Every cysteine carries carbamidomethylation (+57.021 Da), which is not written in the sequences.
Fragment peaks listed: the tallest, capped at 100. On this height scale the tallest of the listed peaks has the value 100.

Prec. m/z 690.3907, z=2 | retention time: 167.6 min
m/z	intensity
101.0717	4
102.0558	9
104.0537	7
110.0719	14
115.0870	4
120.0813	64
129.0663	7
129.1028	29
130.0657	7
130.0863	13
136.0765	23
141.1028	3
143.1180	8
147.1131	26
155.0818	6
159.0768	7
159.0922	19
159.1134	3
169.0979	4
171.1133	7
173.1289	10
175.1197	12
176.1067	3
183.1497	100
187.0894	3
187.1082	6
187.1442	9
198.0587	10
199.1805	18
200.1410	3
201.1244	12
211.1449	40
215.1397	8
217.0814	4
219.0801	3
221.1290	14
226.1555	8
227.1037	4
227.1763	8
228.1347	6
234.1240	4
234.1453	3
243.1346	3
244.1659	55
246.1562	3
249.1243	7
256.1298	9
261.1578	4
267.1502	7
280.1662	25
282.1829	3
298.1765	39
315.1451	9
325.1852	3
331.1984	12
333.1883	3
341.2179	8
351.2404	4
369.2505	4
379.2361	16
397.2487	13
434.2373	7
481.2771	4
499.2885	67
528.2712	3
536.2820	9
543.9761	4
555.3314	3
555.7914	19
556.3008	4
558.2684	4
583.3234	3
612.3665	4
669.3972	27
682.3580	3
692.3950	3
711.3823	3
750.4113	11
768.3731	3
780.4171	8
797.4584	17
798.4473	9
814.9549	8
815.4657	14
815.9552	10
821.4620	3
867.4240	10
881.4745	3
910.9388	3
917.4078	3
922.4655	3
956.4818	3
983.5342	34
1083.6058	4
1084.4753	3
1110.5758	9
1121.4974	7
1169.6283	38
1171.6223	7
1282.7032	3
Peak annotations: 147.1131 [y1+ +K] | 244.1659 [y2+ +P] | 331.1984 [y3+ +S] | 499.2885 [y5+ +PA] | 612.3665 [y6+ +I] | 669.3972 [y7+ +G] | 797.4584 [y8+ +Q] | 983.5342 [y9+ +W] | 1169.6283 [y11+ +SV] | 1282.7032 [y12+ +I] | 211.1449 [b2+ +PI] | 298.1765 [b3+ +S] | 397.2487 [b4+ +V] | 583.3234 [b5+ +W] | 711.3823 [b6+ +Q] | 129.1028 [y1-H2O+] | 130.0863 [y1-NH3+] | 226.1555 [y2-H2O+] | 481.2771 [y5-H2O+] | 780.4171 [y8-NH3+] | 280.1662 [b3-H2O+] | 379.2361 [b4-H2O+] | 183.1497 [a2+] | 369.2505 [a4+] | 555.3314 [a5+] | 141.1028 [int PA-CO] | 143.1180 [int GI-CO] | 159.0768 [int AS] | 159.1134 [int SV-CO] | 169.0979 [int PA] | 171.1133 [int GI] | 173.1289 [int IS-CO] | 187.1082 [int SV] | 201.1244 [int IS] | 256.1298 [int PAS] | 282.1829 [int IPA] | 315.1451 [int WQ] | 101.0717 [Imm-Q] | 159.0922 [Imm-W]
Call: PISVWQGIPASPK
Match probability: 0.99
Alternatives: nothing close
Calculated mass: 1378.7609 Da
Error: +4.3 ppm
Explained intensity: 60%
Cleavages seen: 11 of 12
Taxon: Homo sapiens
Order taken from the database: P9-A10

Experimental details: Biological source: Homo sapiens. Experimental condition: material: cell line; strain: IGROV1CP. Enzyme: trypsin. Fragmentation = HCD.